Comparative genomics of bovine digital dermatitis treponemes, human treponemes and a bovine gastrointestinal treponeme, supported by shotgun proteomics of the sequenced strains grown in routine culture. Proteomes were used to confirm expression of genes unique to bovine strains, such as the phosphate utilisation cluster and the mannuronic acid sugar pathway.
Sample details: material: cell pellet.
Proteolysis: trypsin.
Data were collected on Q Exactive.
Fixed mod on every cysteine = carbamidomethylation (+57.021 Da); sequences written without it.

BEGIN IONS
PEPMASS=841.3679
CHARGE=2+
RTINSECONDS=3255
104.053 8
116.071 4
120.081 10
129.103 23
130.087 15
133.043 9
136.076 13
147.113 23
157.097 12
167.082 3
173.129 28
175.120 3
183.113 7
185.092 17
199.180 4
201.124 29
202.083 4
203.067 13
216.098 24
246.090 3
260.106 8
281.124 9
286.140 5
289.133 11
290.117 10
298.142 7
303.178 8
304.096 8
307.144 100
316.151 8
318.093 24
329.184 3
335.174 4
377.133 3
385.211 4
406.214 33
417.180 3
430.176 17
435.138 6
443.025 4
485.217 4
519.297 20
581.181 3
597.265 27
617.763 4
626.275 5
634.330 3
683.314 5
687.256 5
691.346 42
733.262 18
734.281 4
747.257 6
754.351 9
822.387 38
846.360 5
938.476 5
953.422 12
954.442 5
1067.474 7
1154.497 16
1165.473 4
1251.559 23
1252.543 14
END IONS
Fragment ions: 307.144 y2, 691.346 y6, 822.387 y7, 406.214 y3, 201.124 b2, 173.129 a2, 318.093 int. SDD, 147.113 y1, 1251.559 y11, 129.103 y1-H2O, 519.297 y4, 185.092 int. PS, 430.176 int. PSNM, 1154.497 y10, 130.087 y1-NH3, 203.067 int. SD, 157.097 int. PS-CO, 953.422 y8, 289.133 y2-H2O, 290.117 y2-NH3, 133.043 immonium C(cam), 304.096 int. MGD, 104.053 immonium M, 316.151 b3, 260.106 int. VC, 298.142 b3-H2O, 1067.474 y9, 183.113 b2-H2O, 435.138 int. MMGD, 626.275 y11^2+, 286.140 int. GDI, 202.083 int. SN, 385.211 int. GDIV, 617.763 y11-NH3^2+, 167.082 int. PS-H2O, 246.090 int. NM, 634.330 y5, 377.133 int. NMM, 417.180 int. MGDI
First choice: ISDDPSNMMGDIVCK
Probability: 0.99
Formula: C67H112N18O26S3
Calculated mass: 1680.7157 Da
Error: +3.3 ppm
Matched intensity: 75%
Bonds covered: 13 of 14
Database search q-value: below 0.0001
Protein match: 1-acyl-sn-glycerol-3-phosphate acyltransferase (FUT82_00990, A0A0B7GYV1)
Protein positions: 225-239
Neutral mass: 1680.721 Da
Residues the ladder does not order: I1-S2